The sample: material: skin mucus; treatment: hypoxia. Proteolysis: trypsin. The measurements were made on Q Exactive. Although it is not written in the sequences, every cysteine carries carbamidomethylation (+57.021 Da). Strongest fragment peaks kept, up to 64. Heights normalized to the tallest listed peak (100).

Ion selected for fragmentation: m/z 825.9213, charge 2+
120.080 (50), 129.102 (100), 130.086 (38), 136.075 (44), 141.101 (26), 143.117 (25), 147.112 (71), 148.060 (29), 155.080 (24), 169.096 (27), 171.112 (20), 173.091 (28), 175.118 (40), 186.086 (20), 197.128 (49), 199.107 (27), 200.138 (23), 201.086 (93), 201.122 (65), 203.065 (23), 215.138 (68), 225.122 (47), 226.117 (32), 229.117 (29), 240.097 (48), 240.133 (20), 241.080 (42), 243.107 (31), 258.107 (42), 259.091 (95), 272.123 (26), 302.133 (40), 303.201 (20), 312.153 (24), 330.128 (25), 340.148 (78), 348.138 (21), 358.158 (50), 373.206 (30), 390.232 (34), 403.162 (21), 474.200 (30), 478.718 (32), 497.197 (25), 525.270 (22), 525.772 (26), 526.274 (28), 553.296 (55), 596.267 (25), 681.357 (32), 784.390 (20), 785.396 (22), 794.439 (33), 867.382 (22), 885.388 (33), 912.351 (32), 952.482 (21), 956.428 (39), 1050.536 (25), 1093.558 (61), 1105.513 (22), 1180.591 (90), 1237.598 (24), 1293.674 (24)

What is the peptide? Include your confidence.
ELDLSGNQLQYSGVK (99%)

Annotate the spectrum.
{"y1-H2O": 129.10, "y11": 1180.59, "b3-H2O": 340.15, "y1": 147.11, "a2": 215.14, "y10": 1093.56, "y5": 553.30, "b3": 358.16, "b2-H2O": 225.12, "immonium Y": 136.08, "y1-NH3": 130.09, "y4": 390.23, "y7": 794.44, "y6": 681.36, "y4-NH3": 373.21, "y12": 1293.67, "y3": 303.20}

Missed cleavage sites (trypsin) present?
No site was missed.

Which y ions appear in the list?
y1, y3, y4, y5, y6, y7, y10, y11 and y12.